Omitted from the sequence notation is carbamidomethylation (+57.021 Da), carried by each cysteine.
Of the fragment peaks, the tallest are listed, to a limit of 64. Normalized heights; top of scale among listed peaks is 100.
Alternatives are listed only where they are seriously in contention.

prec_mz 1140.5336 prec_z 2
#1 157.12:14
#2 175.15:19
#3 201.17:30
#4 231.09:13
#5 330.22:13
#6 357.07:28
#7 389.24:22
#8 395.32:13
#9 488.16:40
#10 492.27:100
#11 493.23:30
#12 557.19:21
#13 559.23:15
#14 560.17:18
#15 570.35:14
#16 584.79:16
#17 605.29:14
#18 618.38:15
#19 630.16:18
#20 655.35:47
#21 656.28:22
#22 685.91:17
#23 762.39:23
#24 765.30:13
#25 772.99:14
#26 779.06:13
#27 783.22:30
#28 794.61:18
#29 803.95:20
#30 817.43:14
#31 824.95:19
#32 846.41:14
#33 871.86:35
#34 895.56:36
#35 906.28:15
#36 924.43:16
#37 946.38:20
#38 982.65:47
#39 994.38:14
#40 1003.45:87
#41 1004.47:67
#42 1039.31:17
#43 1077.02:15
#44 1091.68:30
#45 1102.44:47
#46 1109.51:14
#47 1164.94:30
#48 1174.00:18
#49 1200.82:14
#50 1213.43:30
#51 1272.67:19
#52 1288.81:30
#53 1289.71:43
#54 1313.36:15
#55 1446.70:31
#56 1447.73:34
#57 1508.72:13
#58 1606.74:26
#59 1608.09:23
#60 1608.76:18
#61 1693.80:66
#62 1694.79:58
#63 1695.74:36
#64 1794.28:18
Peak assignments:
* 175.15 = y1+ +R
* 395.32 = y3+ +GY
* 492.27 = y4+ +P
* 655.35 = y5+ +Y
* 946.38 = y7+ +YQ
* 1003.45 = y8+ +G
* 1102.44 = y9+ +V
* 1288.81 = y10+ +W
* 1446.70 = y12+ +GT
* 1606.74 = y13+ +C
* 803.95 = y13++
* 1693.80 = y14+ +S
* 157.12 = b2+ +VG
* 488.16 = b5+ +SIM
* 765.30 = y6-H2O+
* 570.35 = b6-NH3+
* 1608.76 = b15-NH3+
* 493.23 = y4+ 13C
* 1004.47 = y8+ 13C
* 1447.73 = y12+ 13C
* 1694.79 = y14+ 13C
Best candidate: VGSIMVSCGTWVGYQYPGYR (99%)
PTMs: only the fixed ones
Elemental formula: C103H150N26O29S2
Monoisotopic mass: 2279.0503 Da
Explained intensity: 47%
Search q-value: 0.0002
Species: Danio rerio

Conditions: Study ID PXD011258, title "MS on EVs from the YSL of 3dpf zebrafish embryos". Sample: Danio rerio. Sample details: material: extracellular vesicles. For digestion, trypsin was used. MS2 spectra: HCD, acquired on LTQ Orbitrap. Fragments were measured at unit resolution, so match them within 0.5 m/z.